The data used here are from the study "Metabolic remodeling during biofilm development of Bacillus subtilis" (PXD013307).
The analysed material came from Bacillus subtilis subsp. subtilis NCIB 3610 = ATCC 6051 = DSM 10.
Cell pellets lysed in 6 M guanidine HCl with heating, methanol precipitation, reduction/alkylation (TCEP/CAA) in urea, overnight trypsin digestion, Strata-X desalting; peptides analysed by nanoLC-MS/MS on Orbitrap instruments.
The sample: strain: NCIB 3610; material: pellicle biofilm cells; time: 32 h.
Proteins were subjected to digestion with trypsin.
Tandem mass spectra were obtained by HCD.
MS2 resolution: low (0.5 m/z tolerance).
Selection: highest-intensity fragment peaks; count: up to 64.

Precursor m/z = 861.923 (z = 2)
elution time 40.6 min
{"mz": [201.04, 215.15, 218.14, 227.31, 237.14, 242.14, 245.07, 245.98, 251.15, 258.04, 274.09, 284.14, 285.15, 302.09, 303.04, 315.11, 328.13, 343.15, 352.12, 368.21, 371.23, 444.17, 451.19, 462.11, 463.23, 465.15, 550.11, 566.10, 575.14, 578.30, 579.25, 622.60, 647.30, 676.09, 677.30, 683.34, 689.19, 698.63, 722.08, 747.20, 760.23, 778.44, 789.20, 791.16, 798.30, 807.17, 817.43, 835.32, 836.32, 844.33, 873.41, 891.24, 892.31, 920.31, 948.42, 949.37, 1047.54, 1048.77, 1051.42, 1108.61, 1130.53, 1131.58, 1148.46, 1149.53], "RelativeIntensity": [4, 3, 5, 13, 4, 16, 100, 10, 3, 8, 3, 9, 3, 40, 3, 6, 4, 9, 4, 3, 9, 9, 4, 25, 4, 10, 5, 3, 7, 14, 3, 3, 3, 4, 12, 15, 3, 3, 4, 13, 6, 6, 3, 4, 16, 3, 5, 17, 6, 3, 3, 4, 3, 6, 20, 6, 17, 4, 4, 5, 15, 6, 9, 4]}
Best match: LGAEPETHIVTLC[+57.0215]GPE
Match probability: 0.99
Molecular formula: C74H119N19O26S; Calculated mass: 1721.8294 Da; Intensity explained: 60%; Protein match: Uncharacterized protein YpbG (ypbG, P50733)
Fragment ions: {"b3+": 242.14, "y2+": 245.07, "y3-H2O+": 284.14, "y3+": 302.09, "a4+": 343.15, "b4+": 371.23, "y4-H2O+": 444.17, "y4+": 462.11, "y4+ isotope": 463.23, "y5+": 575.14, "y12++": 677.30, "b8-H2O+": 817.43, "b8+": 835.32, "b8+ isotope": 836.32, "b9+": 948.42, "b9+ isotope": 949.37, "b10+": 1047.54, "b11-H2O+": 1130.53, "b11-H2O+ isotope": 1131.58, "b11+": 1148.46, "b11+ isotope": 1149.53}